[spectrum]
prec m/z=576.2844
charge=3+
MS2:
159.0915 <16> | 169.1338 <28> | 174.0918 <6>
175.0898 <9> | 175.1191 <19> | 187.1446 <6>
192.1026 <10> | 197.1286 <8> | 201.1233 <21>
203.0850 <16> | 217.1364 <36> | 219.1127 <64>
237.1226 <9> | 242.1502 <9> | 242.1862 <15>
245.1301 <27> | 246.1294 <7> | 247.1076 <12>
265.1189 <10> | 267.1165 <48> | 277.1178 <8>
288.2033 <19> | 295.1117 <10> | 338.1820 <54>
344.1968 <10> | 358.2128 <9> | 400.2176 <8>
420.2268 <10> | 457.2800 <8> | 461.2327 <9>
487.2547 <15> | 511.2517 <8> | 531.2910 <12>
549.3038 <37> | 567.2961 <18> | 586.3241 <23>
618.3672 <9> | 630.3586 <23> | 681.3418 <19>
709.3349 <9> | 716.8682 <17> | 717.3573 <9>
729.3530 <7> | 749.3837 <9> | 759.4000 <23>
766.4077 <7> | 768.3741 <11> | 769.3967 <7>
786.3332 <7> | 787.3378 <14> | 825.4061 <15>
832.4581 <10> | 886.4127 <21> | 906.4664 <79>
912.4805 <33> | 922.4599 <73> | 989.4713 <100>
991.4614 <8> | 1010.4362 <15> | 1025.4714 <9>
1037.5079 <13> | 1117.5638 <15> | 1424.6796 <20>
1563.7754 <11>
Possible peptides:
1) YMAMLKPYYLDYR, 0.99
Formula: C82H119N17O20S2
Calculated monoisotopic mass: 1725.8259 Da
Share of listed intensity explained: 24%
Backbone bonds with an ion: 8 of 12
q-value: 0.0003
Protein match: 26S proteasome non-ATPase regulatory subunit 8 (NEMVEDRAFT_v1g190193, A7SIL7)
Residues: 85-97
Measured neutral mass: 1725.831 Da
Stretches of unproven order: M4-L5, P7-Y8, Y9-D11
Ions assigned: 175.1191 is y_1, 338.1820 is y_2, 729.3530 is y_5, 989.4713 is y_7, 1117.5638 is y_8, 681.3418 is y_10 2+, 716.8682 is y_11 2+, 1563.7754 is y_12, 295.1117 is b_2, 267.1165 is a_2

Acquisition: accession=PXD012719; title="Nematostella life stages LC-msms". Species of origin: Nematostella vectensis. Cleaved with trypsin. Acquisition was done on Q Exactive. Where isotope peaks gave a fragment's charge, it was converted to its singly charged m/z.